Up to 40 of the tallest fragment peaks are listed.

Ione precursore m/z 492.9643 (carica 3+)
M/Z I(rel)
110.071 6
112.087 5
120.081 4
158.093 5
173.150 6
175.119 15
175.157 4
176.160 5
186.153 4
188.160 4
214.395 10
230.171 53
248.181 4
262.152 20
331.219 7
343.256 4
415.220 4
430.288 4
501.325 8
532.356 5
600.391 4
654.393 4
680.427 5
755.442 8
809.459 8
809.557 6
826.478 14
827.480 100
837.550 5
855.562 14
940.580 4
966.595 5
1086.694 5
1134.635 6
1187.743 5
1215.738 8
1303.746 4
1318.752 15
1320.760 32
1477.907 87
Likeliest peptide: (+229.16)-LSAVEK(+229.16)ESR
Confidence in the match: very strong, 99%
Lower-ranked matches: none in contention
PTMs: a TMT 6/10/11-plex tag on the N-terminus and a TMT 6/10/11-plex tag on K6
Theoretical neutral mass: 1475.8713 Da
Mass error: -0.2 ppm
Matched intensity: 28%
Bond coverage: 7 of 8
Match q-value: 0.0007
Order not fixed by the main ion series: E5-K6
Assignments: 112.087 (Imm-R-NH3) | 158.093 (y1-NH3+) | 175.119 (y1+) | 230.171 (tag ion) | 262.152 (y2+) | 343.256 (b1+) | 430.288 (b2+) | 501.325 (b3+) | 600.391 (b4+) | 1086.694 (b6+) | 1134.635 (y8+) | 1187.743 (a7+) | 1215.738 (b7+)

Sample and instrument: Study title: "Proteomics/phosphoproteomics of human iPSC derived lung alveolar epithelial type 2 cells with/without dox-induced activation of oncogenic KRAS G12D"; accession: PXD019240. The sample was obtained from Homo sapiens. Conditions of this sample: strain: iPSC line with NKX2-1 GFP and SFTPC tdTomato reporters; material: iPSC-derived alveolar epithelial type 2 cells; genotype: doxycycline-inducible KRAS G12D in AAVS1; extract: whole proteome; tmt mix: doxycycline vs vehicle. Protease for the digest: trypsin. The measurements were made on Q Exactive HF-X. Fragment peaks have been charge-reduced to 1+ wherever their charge could be determined.